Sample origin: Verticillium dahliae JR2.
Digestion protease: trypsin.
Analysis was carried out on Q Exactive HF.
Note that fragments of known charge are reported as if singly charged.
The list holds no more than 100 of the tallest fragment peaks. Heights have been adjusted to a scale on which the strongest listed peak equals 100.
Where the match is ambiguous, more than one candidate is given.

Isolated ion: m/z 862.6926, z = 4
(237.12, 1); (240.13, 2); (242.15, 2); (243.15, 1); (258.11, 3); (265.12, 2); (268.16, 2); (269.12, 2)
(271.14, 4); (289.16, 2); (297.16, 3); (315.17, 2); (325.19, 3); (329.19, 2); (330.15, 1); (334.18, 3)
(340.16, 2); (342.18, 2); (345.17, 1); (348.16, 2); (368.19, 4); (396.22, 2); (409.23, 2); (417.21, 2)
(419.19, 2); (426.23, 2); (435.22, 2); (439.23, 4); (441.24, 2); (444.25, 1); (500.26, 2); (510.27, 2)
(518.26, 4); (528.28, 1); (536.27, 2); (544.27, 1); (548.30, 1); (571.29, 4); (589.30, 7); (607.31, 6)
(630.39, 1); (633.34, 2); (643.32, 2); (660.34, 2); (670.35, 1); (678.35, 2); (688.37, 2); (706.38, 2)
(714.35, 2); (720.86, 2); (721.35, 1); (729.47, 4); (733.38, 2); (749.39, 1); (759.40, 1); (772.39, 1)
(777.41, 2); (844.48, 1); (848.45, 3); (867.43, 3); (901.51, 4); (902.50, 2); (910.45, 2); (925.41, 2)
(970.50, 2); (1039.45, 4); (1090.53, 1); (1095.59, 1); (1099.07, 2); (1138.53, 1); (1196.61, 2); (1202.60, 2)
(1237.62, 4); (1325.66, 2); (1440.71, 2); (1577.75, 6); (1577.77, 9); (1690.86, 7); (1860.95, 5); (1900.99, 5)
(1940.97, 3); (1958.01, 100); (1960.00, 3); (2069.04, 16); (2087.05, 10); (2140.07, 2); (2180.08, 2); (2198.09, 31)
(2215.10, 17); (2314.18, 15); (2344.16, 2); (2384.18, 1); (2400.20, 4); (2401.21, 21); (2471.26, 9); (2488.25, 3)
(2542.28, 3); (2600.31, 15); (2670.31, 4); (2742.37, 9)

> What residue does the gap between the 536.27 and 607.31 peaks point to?
The gap amounts to 71.04; the matching residue is alanine (A) at residue mass 71.04.

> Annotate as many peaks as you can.
630.39 [y6+] | 729.47 [y7+] | 844.48 [y8+] | 901.51 [y9+] | 1095.59 [y10+] | 548.30 [y10++] | 1325.66 [y12+] | 1440.71 [y13+] | 720.86 [y13++] | 1577.77 [y14+] | 1690.86 [y15+] | 1860.95 [y17+] | 1958.01 [y18+] | 2087.05 [y19+] | 2215.10 [y20+] | 2314.18 [y21+] | 2401.21 [y22+] | 2600.31 [y25+] | 867.43 [y25+++] | 2742.37 [y27+] | 334.18 [b3+] | 435.22 [b4+] | 536.27 [b5+] | 607.31 [b6+] | 706.38 [b7+] | 777.41 [b8+] | 848.45 [b9+] | 1940.97 [y18-NH3+] | 970.50 [y18-H2O++] | 2069.04 [y19-H2O+] | 2198.09 [y20-NH3+] | 1099.07 [y20-H2O++] | 2384.18 [y22-NH3+] | 417.21 [b4-H2O+] | 518.26 [b5-H2O+] | 589.30 [b6-H2O+] | 688.37 [b7-H2O+] | 759.40 [b8-H2O+] | 237.12 [int(YT-CO)] | 242.15 [int(AVA)] | 258.11 [int(QE)] | 265.12 [int(YT)] | 268.16 [int(PGL)] | 271.14 [int(AAGA)] | 297.16 [int(SVQ-H2O)] | 315.17 [int(SVQ)] | 633.34 [int(PGLLHD)]

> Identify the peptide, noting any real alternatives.
* AVYTTAVAAGAASVQEPGLLHDETH[Carbamidomethyl]GDVATAVIR: highly likely, 85%

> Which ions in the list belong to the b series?
b3, b4, b5, b6, b7, b8 and b9.

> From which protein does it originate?
4-hydroxyphenylpyruvate dioxygenase (VDGE_03922, A0A366NJW7), residues 144 to 177; the same sequence is also encoded elsewhere (other genes: 1).